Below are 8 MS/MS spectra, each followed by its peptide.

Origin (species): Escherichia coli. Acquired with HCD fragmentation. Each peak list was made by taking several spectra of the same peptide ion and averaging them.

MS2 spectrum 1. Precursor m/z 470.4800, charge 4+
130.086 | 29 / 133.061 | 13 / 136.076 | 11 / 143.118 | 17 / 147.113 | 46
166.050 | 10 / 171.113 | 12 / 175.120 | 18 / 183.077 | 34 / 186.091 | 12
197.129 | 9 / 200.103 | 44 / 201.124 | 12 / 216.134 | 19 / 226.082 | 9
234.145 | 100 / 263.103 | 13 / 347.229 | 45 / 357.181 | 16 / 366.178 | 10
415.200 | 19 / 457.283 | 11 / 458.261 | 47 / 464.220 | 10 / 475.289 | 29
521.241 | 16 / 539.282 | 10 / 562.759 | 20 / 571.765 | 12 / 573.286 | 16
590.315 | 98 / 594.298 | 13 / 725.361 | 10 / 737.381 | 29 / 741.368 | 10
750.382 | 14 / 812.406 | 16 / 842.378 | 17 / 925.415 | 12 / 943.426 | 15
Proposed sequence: AQKEHFAN[Deamidated]GGTFDQISK - 0.99
Molecular formula: C82H123N23O28; Intensity explained: 76%; Bond coverage: 12 of 16; Protein match: Sulfate-binding protein (sbp, P0AG78); Protein's organism: Escherichia coli
Fragment assignments:
| m/z | ion |
|---|---|
| 130.086 | y1-NH3 |
| 147.113 | y1 |
| 183.077 | b2-NH3 |
| 200.103 | b2 |
| 201.124 | int(IS) |
| 216.134 | y2-H2O |
| 234.145 | y2 |
| 263.103 | int(FD) |
| 347.229 | y3 |
| 357.181 | int(DQI) |
| 457.283 | y4-H2O |
| 458.261 | y4-NH3 |
| 464.220 | b8^2 |
| 475.289 | y4 |
| 521.241 | b10^2 |
| 562.759 | b11-H2O^2 |
| 571.765 | b11^2 |
| 573.286 | y5-NH3 |
| 590.315 | y5 |
| 594.298 | b5 |
| 737.381 | y6 |
| 741.368 | b6 |
| 812.406 | b7 |

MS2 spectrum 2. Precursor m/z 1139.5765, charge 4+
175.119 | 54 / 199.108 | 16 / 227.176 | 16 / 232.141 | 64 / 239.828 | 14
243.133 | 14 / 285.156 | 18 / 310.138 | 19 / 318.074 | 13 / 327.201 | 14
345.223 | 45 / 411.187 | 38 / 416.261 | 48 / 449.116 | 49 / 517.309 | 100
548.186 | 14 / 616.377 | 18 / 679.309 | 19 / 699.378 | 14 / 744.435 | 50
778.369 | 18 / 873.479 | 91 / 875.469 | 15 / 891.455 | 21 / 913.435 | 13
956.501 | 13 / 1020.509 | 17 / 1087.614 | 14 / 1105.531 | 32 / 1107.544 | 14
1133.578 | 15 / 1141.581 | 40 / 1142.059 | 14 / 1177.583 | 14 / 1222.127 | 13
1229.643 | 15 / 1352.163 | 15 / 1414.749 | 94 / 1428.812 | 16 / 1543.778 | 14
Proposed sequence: AVVTGC[Carbamidomethyl]DTGLGQGMALGLAQAGC[Carbamidomethyl]DIVGINIVEPTETIEQVTALGR - 0.90
Molecular formula: C192H324N54O67S3; Intensity explained: 56%; Bond coverage: 10 of 44; Protein match: 2-dehydro-3-deoxy-D-gluconate 5-dehydrogenase (kduD, P37769); Protein's organism: Escherichia coli
Fragment assignments:
| m/z | ion |
|---|---|
| 175.119 | y1 |
| 199.108 | int(PT) |
| 232.141 | y2 |
| 243.133 | int(IE) |
| 285.156 | int(GIN) |
| 327.201 | int(NIV) |
| 345.223 | y3 |
| 416.261 | y4 |
| 517.309 | y5 |
| 616.377 | y6 |
| 744.435 | y7 |
| 873.479 | y8 |
| 1087.614 | y10 |
| 1414.749 | y13 |

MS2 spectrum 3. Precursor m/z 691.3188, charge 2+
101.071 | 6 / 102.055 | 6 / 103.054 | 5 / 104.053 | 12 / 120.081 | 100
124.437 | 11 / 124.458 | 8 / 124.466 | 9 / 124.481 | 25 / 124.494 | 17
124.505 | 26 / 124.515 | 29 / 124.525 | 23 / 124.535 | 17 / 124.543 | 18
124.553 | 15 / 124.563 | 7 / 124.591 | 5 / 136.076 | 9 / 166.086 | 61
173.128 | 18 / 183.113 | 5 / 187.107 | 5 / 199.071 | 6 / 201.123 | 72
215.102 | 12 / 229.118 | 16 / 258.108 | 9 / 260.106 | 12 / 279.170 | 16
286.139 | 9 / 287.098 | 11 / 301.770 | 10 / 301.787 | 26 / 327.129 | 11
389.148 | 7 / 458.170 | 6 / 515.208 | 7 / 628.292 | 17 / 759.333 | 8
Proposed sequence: DLN[Deamidated]GNIMQESLF - 0.85; else DLNGN[Deamidated]IMQESLF - 0.15
Positional isomers that this scan does not fully resolve.
Molecular formula: C59H92N14O22S; Intensity explained: 53%; Bond coverage: 6 of 11
Fragment assignments (best match):
| m/z | ion |
|---|---|
| 101.071 | immonium Q |
| 102.055 | immonium E |
| 104.053 | immonium M |
| 120.081 | immonium F |
| 166.086 | y1 |
| 201.123 | a2 |
| 229.118 | b2 |
| 258.108 | int(QE) |
| 260.106 | int(MQ) |
| 279.170 | y2 |
| 286.139 | int(LN[Deamidated]G) |
| 287.098 | int(N[Deamidated]GN) |
| 389.148 | int(MQE) |
| 515.208 | b5 |
| 628.292 | b6 |
| 759.333 | b7 |

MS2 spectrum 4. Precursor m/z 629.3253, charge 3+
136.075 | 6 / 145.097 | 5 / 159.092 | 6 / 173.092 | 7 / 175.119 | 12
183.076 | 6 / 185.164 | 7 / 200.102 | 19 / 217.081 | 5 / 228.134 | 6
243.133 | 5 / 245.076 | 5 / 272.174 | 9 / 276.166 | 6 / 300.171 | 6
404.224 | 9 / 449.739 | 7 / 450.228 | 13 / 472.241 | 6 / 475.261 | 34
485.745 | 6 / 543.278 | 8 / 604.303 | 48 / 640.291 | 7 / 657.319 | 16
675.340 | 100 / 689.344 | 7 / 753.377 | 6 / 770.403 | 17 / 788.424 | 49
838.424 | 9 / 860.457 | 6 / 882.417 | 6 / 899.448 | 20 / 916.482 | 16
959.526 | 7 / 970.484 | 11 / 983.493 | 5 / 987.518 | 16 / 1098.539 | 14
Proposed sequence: DEKVANLEAQLAEAQTR - 0.99
Molecular formula: C78H132N24O30; Intensity explained: 85%; Bond coverage: 14 of 16; Protein match: Protein GrpE (grpE, P09372); Protein's organism: Escherichia coli
Fragment assignments:
| m/z | ion |
|---|---|
| 175.119 | y1 |
| 200.102 | int(AQ) |
| 217.081 | a2 |
| 228.134 | int(NL) |
| 243.133 | int(LE) |
| 245.076 | b2 |
| 276.166 | y2 |
| 404.224 | y3 |
| 449.739 | y8-H2O^2 |
| 450.228 | b8^2 |
| 472.241 | b4 |
| 475.261 | y4 |
| 485.745 | b9^2 |
| 543.278 | b5 |
| 604.303 | y5 |
| 640.291 | b6-NH3 |
| 657.319 | b6 |
| 675.340 | y6 |
| 753.377 | b7-NH3 |
| 770.403 | b7 |
| 788.424 | y7 |
| 882.417 | b8-NH3 |
| 899.448 | b8 |
| 916.482 | y8 |
| 970.484 | b9 |
| 987.518 | y9 |
| 1098.539 | b10 |

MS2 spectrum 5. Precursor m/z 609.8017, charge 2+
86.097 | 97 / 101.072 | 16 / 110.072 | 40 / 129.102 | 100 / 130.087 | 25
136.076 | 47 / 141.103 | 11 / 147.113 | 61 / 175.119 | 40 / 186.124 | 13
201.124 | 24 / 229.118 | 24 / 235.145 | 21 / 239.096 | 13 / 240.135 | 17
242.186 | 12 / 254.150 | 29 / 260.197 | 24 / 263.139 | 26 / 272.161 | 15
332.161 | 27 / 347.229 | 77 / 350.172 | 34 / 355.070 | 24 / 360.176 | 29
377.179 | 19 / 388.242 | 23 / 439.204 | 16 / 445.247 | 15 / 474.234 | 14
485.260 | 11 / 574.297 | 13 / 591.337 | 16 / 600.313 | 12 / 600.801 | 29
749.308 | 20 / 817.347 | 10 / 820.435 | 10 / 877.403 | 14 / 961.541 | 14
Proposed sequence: DLLKEQN[Deamidated]N[Deamidated]RS - 0.90
Molecular formula: C49H83N15O21; Intensity explained: 24%; Bond coverage: 4 of 9; Protein match: Large-conductance mechanosensitive channel (mscL, P0A742); Protein's organism: Escherichia coli
Fragment assignments:
| m/z | ion |
|---|---|
| 86.097 | immonium L/I |
| 101.072 | immonium Q |
| 201.124 | a2 |
| 229.118 | b2 |
| 377.179 | y3 |
| 439.204 | y7^2 |
| 600.801 | parent-H2O^2 |
| 749.308 | y6 |
| 877.403 | y7 |

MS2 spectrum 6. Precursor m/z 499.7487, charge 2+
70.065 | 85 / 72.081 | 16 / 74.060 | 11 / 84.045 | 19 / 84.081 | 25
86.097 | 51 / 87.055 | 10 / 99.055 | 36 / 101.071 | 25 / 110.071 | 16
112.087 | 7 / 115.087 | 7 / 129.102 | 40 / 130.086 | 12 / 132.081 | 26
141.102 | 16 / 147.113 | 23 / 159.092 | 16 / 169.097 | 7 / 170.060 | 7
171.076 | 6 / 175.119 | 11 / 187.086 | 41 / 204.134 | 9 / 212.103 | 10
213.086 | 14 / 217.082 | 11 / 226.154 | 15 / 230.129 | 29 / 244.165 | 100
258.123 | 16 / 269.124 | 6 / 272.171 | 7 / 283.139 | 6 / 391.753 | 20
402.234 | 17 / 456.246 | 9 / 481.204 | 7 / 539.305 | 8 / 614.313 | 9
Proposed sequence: APNAGGEPTGK - 0.99
Molecular formula: C41H67N13O16; Intensity explained: 35%; Bond coverage: 5 of 10; Protein match: Superoxide dismutase [Fe] (sodB, P0AGD3); Protein's organism: Escherichia coli
Fragment assignments:
| m/z | ion |
|---|---|
| 70.065 | immonium P |
| 74.060 | immonium T |
| 84.045 | immonium E-H2O |
| 84.081 | immonium K-NH3 |
| 87.055 | immonium N |
| 129.102 | y1-H2O |
| 130.086 | y1-NH3 |
| 141.102 | a2 |
| 147.113 | y1 |
| 169.097 | b2 |
| 204.134 | y2 |
| 283.139 | b3 |
| 402.234 | y4 |

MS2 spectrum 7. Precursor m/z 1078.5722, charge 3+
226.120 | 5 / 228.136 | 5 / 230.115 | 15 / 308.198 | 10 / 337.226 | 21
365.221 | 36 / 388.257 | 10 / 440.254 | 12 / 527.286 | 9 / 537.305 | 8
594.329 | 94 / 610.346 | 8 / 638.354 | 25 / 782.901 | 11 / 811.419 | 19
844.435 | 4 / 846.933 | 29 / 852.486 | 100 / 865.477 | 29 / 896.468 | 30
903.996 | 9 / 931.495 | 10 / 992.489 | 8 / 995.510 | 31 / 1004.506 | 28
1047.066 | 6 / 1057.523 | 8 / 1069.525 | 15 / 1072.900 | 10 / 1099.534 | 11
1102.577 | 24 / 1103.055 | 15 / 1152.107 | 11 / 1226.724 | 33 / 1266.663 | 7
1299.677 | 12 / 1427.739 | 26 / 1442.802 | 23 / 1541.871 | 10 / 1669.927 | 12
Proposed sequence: AQMIGVREETLAQHGAVSEPVVVEMAIGALK - 0.90
Molecular formula: C140H237N39O44S2; Intensity explained: 35%; Bond coverage: 9 of 30; Protein match: Nicotinamide-nucleotide amidohydrolase PncC (pncC, P0A6G3); Protein's organism: Escherichia coli
Fragment assignments:
| m/z | ion |
|---|---|
| 228.136 | int(GAV) |
| 388.257 | y4 |
| 782.901 | b14^2 |
| 811.419 | b15^2 |
| 846.933 | b16^2 |
| 896.468 | b17^2 |
| 903.996 | y18^2 |
| 1004.506 | b19^2 |
| 1072.900 | parent-NH3^3 |
| 1152.107 | b22^2 |
| 1226.724 | y12 |
| 1299.677 | b12 |
| 1427.739 | b13 |
| 1442.802 | y14 |
| 1541.871 | y15 |
| 1669.927 | y17 |

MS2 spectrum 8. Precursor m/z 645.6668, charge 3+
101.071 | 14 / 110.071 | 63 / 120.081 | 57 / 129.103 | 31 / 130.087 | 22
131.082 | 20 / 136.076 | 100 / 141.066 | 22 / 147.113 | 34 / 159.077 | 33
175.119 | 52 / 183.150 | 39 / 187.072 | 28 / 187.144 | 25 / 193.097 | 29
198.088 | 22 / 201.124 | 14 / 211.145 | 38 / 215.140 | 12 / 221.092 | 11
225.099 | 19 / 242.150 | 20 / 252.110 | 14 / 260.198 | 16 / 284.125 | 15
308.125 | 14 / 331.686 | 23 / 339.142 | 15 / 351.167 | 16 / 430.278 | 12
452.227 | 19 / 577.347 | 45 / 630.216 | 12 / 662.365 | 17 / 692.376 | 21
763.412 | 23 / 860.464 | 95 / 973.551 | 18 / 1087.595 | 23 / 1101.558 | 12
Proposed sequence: ASGYLQTLDDFN[Deamidated]HIVLK - 0.90
Molecular formula: C88H135N21O28; Intensity explained: 50%; Bond coverage: 4 of 16; Protein match: Cation efflux system protein CusA (cusA, P38054); Protein's organism: Escherichia coli
Fragment assignments:
| m/z | ion |
|---|---|
| 101.071 | immonium Q |
| 110.071 | immonium H |
| 120.081 | immonium F |
| 129.103 | y1-H2O |
| 130.087 | y1-NH3 |
| 131.082 | a2 |
| 136.076 | immonium Y |
| 141.066 | b2-H2O |
| 147.113 | y1 |
| 159.077 | b2 |
| 187.144 | int(TL-CO) |
| 193.097 | int(GY-CO) |
| 198.088 | b3-H2O |
| 215.140 | int(TL) |
| 221.092 | int(GY) |
| 242.150 | int(LQ) |
| 260.198 | y2 |
| 308.125 | int(SGY) |
| 1101.558 | y9 |